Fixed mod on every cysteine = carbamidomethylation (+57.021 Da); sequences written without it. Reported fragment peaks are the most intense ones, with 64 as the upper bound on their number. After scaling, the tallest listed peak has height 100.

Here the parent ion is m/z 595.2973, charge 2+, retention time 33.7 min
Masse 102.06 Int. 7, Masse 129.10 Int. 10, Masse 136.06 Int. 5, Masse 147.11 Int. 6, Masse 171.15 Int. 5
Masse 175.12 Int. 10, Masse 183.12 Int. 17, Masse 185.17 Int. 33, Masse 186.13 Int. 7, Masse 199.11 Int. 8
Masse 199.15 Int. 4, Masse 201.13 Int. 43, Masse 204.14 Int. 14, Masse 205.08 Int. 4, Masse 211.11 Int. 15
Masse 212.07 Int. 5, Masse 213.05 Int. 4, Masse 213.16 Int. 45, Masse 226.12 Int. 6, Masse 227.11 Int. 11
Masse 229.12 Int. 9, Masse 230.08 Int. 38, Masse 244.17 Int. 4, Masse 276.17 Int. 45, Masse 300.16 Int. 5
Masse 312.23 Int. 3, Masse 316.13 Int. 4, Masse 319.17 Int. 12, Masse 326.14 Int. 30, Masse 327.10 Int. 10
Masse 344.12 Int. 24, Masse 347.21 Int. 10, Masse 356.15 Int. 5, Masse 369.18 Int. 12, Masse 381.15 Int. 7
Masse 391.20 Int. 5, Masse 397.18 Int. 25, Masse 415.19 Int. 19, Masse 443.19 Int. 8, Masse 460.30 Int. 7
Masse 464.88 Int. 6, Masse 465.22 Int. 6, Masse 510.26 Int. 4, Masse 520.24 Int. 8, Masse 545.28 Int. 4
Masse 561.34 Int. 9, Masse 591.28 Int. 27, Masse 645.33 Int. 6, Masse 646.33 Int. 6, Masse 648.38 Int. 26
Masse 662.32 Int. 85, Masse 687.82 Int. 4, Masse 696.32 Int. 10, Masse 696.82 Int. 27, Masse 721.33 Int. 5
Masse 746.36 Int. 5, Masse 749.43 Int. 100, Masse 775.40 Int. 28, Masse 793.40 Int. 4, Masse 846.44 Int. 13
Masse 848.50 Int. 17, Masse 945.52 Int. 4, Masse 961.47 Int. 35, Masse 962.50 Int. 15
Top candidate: EVDAIAAEDTR [0.99]
PTMs: none
Chemical formula: C48H80N14O21
Calculated monoisotopic mass: 1188.5622 Da
Mass error: +15.0 ppm
Share of listed intensity explained: 41%
Cleavages seen: 9 of 10
Organism: Brochothrix thermosphacta
Order not fixed by the main ion series: E1-V2
Annotation:
175.12 → y1
276.17 → y2
391.20 → y3
520.24 → y4
591.28 → y5
662.32 → y6
775.40 → y7
846.44 → y8
961.47 → y9
229.12 → b2
415.19 → b4
211.11 → b2-18
326.14 → b3-18
397.18 → b4-18
510.26 → b5-18
102.06 → a1
201.13 → a2
300.16 → int DAI

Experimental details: Proteins were cut into peptides with trypsin. Spectra were acquired by HCD fragmentation; the instrument was Q Exactive HF-X.